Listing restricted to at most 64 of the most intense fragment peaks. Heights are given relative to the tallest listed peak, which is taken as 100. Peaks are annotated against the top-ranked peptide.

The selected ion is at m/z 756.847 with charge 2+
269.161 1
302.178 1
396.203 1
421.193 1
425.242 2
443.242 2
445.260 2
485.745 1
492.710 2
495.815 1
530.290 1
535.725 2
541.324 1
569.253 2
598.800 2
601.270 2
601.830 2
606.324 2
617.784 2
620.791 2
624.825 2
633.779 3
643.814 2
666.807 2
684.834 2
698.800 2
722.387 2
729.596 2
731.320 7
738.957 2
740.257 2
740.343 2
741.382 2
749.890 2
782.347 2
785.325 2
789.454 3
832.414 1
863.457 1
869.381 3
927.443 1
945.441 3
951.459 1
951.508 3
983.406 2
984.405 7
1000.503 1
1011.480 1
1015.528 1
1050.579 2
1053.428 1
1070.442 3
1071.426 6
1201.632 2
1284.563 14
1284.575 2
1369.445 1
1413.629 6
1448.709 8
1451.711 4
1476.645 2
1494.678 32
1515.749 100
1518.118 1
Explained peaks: 421.193: y3; 425.242: b3-H2O; 443.242: b3; 530.290: b4; 535.725: y8 2+; 633.779: y9-H2O 2+; 698.800: y10-NH3 2+; 731.320: y5; 927.443: b7-H2O; 945.441: b7; 983.406: y7; 1053.428: y8-NH3; 1070.442: y8; 1284.563: y9; 1413.629: y10
Shortlist:
1. VEK[+86.0368]SDHYFMDR (high)
Modified residues: hydroxyisobutyrylation on K3; Explained intensity: 19%; Backbone bonds with an ion: 7 of 10; Organism: Mus musculus; Precursor neutral mass: 1511.679 Da

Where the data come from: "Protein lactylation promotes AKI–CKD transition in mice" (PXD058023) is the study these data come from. The sample under study is from Mus musculus. Sample conditions: material: kidney. Protein digestion was performed with trypsin. Run on timsTOF Pro. Processing: isotope clusters collapsed and converted to charge 1; other peaks left as measured.